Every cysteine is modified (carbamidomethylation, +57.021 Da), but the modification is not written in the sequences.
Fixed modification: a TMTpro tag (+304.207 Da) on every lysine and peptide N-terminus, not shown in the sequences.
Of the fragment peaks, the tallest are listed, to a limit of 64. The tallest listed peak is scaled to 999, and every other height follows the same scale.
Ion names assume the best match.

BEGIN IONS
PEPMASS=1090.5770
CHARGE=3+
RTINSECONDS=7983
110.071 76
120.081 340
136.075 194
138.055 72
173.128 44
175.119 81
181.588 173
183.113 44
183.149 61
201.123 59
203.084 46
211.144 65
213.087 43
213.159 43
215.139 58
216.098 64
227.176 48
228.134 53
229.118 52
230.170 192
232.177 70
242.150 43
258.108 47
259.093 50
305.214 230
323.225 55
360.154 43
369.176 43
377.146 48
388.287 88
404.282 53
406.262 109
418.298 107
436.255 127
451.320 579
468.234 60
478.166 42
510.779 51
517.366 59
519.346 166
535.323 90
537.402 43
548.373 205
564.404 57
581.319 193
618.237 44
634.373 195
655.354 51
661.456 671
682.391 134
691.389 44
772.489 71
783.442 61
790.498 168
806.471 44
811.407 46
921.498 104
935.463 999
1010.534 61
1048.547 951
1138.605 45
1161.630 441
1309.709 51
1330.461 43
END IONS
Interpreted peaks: 451.320 y1 +K | 564.404 y2 +L | 661.456 y3 +P | 790.498 y4 +E | 406.262 b1 +T | 519.346 b2 +I | 634.373 b3 +N[+0.9840] | 691.389 b4 +G | 935.463 b6 +ED | 1048.547 b7 +I | 1161.630 b8 +L | 772.489 y4-H2O | 183.149 int PL-CO | 201.123 int IN[+0.9840]-CO | 203.084 int AM | 211.144 int PL | 215.139 int TL | 227.176 int IL | 229.118 int IN[+0.9840] | 120.081 immonium F | 136.075 immonium Y | 305.214 cleaved tag
ID: TIN[+0.9840]GEDILFAMSTLGFDSYVEPLK, probability 90%
Elemental formula: C137[13C]14H235N27[15N]4O46S | Explained intensity: 64% | Organism: Mus musculus | Measured neutral mass: 3268.709 Da | Order not fixed by the main ion series: E5-D6, F9-V20

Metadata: The sample was prepared from Mus musculus. The sample: material: chondrocytes; extract: total protein (unenriched); fraction: 07. Proteolytic enzyme: trypsin. The instrument was Orbitrap Fusion Lumos.